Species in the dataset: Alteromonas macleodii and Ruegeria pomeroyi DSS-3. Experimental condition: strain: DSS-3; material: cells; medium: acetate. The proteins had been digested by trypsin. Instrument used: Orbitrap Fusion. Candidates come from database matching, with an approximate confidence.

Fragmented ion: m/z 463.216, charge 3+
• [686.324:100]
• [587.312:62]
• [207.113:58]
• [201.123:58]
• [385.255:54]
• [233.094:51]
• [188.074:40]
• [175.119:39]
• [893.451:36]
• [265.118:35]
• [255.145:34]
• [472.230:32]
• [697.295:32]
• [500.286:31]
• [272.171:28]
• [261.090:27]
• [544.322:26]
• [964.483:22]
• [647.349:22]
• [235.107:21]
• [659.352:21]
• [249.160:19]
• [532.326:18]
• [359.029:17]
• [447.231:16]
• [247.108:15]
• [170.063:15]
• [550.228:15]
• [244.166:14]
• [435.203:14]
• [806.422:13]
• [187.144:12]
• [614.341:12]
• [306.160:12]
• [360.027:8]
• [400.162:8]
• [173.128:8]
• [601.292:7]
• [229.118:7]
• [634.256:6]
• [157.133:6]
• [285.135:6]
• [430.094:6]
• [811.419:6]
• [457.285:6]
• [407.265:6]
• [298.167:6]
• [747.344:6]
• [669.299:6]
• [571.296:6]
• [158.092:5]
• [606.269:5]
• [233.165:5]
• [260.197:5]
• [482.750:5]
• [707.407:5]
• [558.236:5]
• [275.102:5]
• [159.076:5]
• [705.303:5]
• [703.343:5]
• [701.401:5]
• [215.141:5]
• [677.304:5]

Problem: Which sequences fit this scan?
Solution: MEYASFDHFLK
Posterior probability: 99%
Other possibilities: none

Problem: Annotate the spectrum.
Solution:
* 233.094 = a(2)
* 260.197 = y(2)
* 261.090 = b(2)
* 407.265 = y(3)
* 447.231 = y(7)++
* 482.750 = y(8)++
* 544.322 = y(4)
* 659.352 = y(5)
* 806.422 = y(6)
* 893.451 = y(7)
* 964.483 = y(8)